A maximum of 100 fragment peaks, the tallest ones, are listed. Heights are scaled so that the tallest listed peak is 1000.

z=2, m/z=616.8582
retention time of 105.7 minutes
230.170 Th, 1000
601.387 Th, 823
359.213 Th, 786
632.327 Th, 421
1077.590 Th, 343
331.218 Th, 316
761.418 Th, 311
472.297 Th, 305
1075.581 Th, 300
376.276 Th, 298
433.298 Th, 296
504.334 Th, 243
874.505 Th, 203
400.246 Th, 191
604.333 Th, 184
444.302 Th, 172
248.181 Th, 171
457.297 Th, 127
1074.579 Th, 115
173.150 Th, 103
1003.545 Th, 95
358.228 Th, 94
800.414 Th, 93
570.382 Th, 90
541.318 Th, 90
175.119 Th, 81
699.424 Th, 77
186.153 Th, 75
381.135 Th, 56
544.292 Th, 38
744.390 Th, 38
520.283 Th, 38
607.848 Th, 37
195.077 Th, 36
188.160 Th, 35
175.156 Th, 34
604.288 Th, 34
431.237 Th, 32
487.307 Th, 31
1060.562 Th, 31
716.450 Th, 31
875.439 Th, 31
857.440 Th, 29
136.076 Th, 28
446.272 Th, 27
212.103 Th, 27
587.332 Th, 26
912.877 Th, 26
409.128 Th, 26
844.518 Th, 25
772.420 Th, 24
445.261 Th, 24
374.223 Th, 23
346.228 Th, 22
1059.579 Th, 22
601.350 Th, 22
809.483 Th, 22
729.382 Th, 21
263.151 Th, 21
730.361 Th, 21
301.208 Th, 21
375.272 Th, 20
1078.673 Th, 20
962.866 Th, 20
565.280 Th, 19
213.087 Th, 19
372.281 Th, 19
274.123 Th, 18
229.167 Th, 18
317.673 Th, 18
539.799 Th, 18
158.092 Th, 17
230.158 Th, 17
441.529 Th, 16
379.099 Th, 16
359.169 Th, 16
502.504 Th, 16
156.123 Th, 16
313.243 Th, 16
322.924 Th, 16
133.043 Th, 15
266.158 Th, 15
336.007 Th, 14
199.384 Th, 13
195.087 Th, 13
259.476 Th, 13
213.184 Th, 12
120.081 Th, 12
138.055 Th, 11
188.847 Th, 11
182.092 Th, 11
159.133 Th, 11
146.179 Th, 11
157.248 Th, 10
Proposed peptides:
1. (tmt)-EIC(cam)PAGK(tmt) 99%
Elemental formula: C48[13C]8H95N11[15N]2O15S | Intensity explained: 64% | Precursor neutral mass: 1231.702 Da
Fragment matches: 376.276: y1, 433.298: y2, 504.334: y3, 601.387: y4, 761.418: y5, 874.505: y6, 359.213: b1, 472.297: b2, 632.327: b3, 729.382: b4, 800.414: b5, 857.440: b6, 487.307: y3-NH3, 744.390: y5-NH3, 331.218: a1, 444.302: a2, 604.333: a3, 772.420: a5, 607.848: precursor-H2O 2+, 274.123: int IC(cam), 133.043: immonium C(cam), 230.170: whole tag

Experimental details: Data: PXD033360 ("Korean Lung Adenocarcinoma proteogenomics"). Organism(s): Homo sapiens. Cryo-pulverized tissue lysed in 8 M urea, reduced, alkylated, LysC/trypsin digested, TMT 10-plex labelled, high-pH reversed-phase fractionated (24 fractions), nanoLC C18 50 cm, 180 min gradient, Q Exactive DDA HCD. Sample conditions: material: lung tissue; clinical group: never-smoker lung adenocarcinoma without EGFR or ALK alteration; extract: tryptic peptides, high-pH reversed-phase fraction, global proteome; fraction: 17. Proteins were cut into peptides with trypsin. Mass spectrometer Q Exactive, fragmentation HCD.